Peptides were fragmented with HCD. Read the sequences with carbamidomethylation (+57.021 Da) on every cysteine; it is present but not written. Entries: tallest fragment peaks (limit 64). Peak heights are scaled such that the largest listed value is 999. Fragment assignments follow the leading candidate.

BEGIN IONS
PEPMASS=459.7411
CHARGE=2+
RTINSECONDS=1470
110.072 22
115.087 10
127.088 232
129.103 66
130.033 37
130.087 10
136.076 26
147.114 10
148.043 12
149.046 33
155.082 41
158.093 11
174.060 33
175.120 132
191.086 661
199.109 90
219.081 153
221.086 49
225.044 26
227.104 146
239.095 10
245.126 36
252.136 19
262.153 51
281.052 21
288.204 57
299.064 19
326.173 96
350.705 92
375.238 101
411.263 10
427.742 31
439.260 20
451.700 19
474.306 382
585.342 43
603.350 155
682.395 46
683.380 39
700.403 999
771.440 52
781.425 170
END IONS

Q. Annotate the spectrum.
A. y1 175.120, y2 262.153, y3 375.238, y4 474.306, y5 603.350, y6 700.403, y6 2+ 350.705, y7 771.440, b2 219.081, y1-NH3 158.093, y2-NH3 245.126, y5-H2O 585.342, y6-H2O 682.395, y6-NH3 683.380, b2-CH4SO 155.082, b3-CH4SO 252.136, a2 191.086, p-CH4SO 2+ 427.742, int PE-CO 199.109, int PE 227.104, int PEV 326.173, int PEVI 439.260

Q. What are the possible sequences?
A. M(+15.99)APEVISR
Match confidence: 99%

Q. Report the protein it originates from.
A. Serine/threonine-protein kinase PAK 5 (PAK5, Q9P286), residues 610 to 617; the same sequence is also encoded elsewhere (other genes: 1).